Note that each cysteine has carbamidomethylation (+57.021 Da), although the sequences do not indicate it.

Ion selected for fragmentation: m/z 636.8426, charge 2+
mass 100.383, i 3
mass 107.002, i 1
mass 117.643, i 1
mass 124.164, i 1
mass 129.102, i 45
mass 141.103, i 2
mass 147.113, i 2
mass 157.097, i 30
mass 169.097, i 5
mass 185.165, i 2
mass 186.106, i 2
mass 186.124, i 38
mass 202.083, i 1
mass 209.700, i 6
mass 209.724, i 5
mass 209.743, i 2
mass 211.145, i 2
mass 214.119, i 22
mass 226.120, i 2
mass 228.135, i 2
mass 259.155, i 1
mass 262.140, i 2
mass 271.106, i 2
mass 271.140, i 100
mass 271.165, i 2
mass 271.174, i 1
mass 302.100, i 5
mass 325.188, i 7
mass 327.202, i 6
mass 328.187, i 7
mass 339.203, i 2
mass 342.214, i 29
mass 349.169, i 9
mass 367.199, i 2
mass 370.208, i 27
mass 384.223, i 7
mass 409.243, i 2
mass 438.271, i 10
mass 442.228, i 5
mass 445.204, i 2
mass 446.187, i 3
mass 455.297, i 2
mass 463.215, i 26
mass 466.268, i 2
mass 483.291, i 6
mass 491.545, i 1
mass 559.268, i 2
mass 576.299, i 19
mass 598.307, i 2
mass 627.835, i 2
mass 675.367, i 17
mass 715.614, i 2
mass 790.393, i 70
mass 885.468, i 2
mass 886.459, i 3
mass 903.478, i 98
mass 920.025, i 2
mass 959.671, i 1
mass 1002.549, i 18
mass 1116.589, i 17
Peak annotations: y1 +K (147.113), y2 +D (262.140), y3 +S (349.169), y4 +N (463.215), y5 +I (576.299), y6 +V (675.367), y7 +D (790.393), y8 +L (903.478), y9 +V (1002.549), y10 +N (1116.589), b2 +GV (157.097), b3 +N (271.140), b4 +V (370.208), b5 +L (483.291), y4-H2O (445.204), y4-NH3 (446.187), y5-NH3 (559.268), y8-H2O (885.468), y8-NH3 (886.459), b5-NH3 (466.268), a2 (129.102), a4 (342.214), a5 (455.297), precursor-H2O^2+ (627.835), internal-VN-CO (186.124), internal-NS (202.083), internal-VN (214.119), internal-IN (228.135), internal-NVL (327.202), internal-VLD (328.187), internal-NVLD (442.228)
First choice: GVNVLDVINSDK [99%]
Molecular formula: C54H93N15O20; Calculated monoisotopic mass: 1271.6721 Da; Precursor mass error: -1.2 ppm; Bond coverage: 10 of 11; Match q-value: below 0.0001; Protein: Large ribosomal subunit protein uL4 (rplD, A0A3Q8CC56); Protein's organism: Liquorilactobacillus hordei; Observed mass: 1271.671 Da

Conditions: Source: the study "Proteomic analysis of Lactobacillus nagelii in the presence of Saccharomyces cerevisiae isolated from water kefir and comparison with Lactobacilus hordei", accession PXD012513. The sample: organism: Liquorilactobacillus hordei; strain: TMW 1.1822; material: whole culture cells; treatment: none (single culture); time: 10 hour; medium: water kefir medium. enzyme=trypsin. Spectra were recorded on Q Exactive HF using HCD fragmentation.